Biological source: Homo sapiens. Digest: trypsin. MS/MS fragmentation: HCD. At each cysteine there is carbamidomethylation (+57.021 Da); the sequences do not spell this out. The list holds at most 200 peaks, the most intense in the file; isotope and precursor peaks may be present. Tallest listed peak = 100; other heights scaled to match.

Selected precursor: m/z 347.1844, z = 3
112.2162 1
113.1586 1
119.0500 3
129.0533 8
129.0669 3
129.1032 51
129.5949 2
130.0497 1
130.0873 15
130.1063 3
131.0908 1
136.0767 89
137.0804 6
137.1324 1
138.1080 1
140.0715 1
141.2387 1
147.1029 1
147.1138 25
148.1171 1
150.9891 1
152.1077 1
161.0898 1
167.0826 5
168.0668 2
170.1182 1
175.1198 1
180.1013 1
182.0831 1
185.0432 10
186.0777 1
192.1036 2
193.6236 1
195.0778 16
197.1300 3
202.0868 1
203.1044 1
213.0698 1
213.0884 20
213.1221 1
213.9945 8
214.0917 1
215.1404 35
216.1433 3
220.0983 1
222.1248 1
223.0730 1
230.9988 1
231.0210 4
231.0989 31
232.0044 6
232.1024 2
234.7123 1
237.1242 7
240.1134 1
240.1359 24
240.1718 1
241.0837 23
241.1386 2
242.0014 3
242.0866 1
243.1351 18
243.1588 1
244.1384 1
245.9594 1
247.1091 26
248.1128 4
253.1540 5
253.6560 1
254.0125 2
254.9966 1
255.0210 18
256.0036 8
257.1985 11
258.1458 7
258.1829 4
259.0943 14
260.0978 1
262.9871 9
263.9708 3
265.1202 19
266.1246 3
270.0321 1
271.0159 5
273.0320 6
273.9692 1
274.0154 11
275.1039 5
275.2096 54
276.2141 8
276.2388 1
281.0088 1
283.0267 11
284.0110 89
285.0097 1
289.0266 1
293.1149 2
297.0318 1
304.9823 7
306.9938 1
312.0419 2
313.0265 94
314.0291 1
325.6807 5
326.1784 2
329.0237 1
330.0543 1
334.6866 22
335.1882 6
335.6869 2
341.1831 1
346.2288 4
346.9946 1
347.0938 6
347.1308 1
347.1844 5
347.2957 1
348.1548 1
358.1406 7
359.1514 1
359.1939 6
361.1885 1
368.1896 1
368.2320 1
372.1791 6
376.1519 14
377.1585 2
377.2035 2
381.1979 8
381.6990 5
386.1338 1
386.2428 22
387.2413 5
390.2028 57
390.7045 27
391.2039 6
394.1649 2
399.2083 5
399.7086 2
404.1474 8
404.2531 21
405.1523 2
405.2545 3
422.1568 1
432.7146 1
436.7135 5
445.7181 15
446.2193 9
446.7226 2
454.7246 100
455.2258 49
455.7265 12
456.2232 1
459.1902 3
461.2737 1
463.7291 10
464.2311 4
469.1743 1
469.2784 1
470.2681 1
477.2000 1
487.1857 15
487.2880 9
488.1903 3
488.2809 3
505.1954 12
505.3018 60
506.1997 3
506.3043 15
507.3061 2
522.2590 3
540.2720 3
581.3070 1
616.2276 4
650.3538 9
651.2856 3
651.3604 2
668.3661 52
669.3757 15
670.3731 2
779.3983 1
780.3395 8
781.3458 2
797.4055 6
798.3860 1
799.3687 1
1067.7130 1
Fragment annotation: y1 = 147.11; y2 = 275.21; y2²⁺ = 138.11; y3 = 404.25; y4 = 505.30; y4²⁺ = 253.15; y5 = 668.37; y5²⁺ = 334.69; y6 = 797.41; y6²⁺ = 399.21; y7²⁺ = 463.73; b2 = 243.14; b3 = 372.18; y1-H2O = 129.10; y1-NH3 = 130.09; y2-H2O = 257.20; y2-NH3 = 258.18; y2-NH3²⁺ = 129.59; y3-H2O = 386.24; y3-H2O²⁺ = 193.62; y4-H2O = 487.29; y5-H2O = 650.35; y5-H2O²⁺ = 325.68; y6-H2O = 779.40; y6-H2O²⁺ = 390.20; y7-H2O²⁺ = 454.72; a2 = 215.14; precursor-H2O³⁺ = 341.18; precursor³⁺ = 347.18; int TE-CO = 203.10; int TE-H2O = 213.09; int TE = 231.10; int YT-CO = 237.12; int EK-H2O = 240.14; int EE-H2O = 241.08; int YT-H2O = 247.11; int EK = 258.15; int EE = 259.09; int YT = 265.12; int EY-H2O = 275.10; int EY = 293.11; int TEK = 359.19; int EYT-H2O = 376.15; int EYT = 394.16; int EEY-H2O = 404.15; int EEY = 422.16; int YTEK = 522.26; Y immonium = 136.08; y1-NH3 13C = 131.09; Y immonium 13C = 137.08; y1 13C = 148.12; int TE-H2O 13C = 214.09; a2 13C = 216.14; int TE 13C = 232.10; int EK-H2O 13C = 241.14; int EE-H2O 13C = 242.09; b2 13C = 244.14; int YT-H2O 13C = 248.11; y4²⁺ 13C = 253.66; int EE 13C = 260.10; int YT 13C = 266.12; y2 13C = 276.21; y5²⁺ 13C = 335.19; y5²⁺ 13C2 = 335.69; int EYT-H2O 13C = 377.16; y6-H2O²⁺ 13C = 390.70; y6-H2O²⁺ 13C2 = 391.20; y6²⁺ 13C = 399.71; int EEY-H2O 13C = 405.15; y3 13C = 405.25; y7-H2O²⁺ 13C = 455.23; y7-H2O²⁺ 13C2 = 455.73; y7²⁺ 13C = 464.23; y4 13C = 506.30; y4 13C2 = 507.31; y5-H2O 13C = 651.36; y5 13C = 669.38; y5 13C2 = 670.37
ID: LEEYTEKK, near certain
PTMs: none; Formula: C46H74N10O17; Calculated mass: 1038.5233 Da; Intensity explained: 68%